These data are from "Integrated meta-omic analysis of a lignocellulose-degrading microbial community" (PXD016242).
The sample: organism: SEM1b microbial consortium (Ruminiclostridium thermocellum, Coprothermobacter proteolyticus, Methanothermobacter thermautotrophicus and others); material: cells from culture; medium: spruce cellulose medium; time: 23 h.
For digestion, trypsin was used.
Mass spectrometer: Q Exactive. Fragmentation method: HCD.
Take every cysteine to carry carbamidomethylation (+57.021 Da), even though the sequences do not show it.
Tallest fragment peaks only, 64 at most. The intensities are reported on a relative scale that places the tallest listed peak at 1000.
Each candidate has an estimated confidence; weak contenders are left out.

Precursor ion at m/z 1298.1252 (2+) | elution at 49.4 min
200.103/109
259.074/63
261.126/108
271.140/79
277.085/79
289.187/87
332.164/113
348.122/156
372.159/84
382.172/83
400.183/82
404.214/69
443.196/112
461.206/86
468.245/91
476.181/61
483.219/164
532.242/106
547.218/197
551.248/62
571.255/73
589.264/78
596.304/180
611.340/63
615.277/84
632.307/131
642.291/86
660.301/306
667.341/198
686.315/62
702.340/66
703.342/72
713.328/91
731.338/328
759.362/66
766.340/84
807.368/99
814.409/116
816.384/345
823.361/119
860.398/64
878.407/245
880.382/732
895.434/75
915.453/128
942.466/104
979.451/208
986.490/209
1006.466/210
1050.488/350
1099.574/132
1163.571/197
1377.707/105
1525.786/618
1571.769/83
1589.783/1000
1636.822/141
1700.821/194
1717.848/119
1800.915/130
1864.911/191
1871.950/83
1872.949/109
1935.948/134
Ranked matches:
  AGAAEM[Oxidation]LAFQPDTIIAVGGGSAM[Oxidation]DAAK [99%]
Mods: oxidation on M6 and oxidation on M23
Share of listed intensity explained: 90%
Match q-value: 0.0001
Protein's organism: Acetivibrio thermocellus
Stretches of unproven order: A1-A3, P11-D12, T13-I14, G20-A22, A25-K27
What each peak is: 200.103: b3; 259.074: int(EM[Oxidation]-18); 261.126: int(M[Oxidation]L); 271.140: b4; 277.085: int(EM[Oxidation]); 289.187: y3; 332.164: int(M[Oxidation]LA); 348.122: int(AEM[Oxidation]); 382.172: b5-18; 400.183: b5; 404.214: y4; 461.206: int(AEM[Oxidation]L); 483.219: b6-64; 547.218: b6; 551.248: y5; 596.304: b7-64; 611.340: int(PDTIIA); 632.307: a7; 642.291: b7-18; 660.301: b7; 667.341: b8-64; 702.340: y8-64; 703.342: a8; 713.328: b8-18; 731.338: b8; 759.362: y9-64; 766.340: y8; 814.409: b9-64; 816.384: y10-64; 823.361: y9; 860.398: b9-18; 878.407: b9; 880.382: y10; 915.453: y11-64; 942.466: b10-64; 979.451: y11; 986.490: y12-64; 1006.466: b10; 1050.488: y12; 1099.574: y13-64; 1163.571: y13; 1377.707: y15; 1525.786: y17-64; 1571.769: y17-18; 1589.783: y17; 1700.821: y18-17; 1717.848: y18; 1800.915: y19-64; 1864.911: y19; 1871.950: y20-64; 1872.949: y20-64 iso1; 1935.948: y20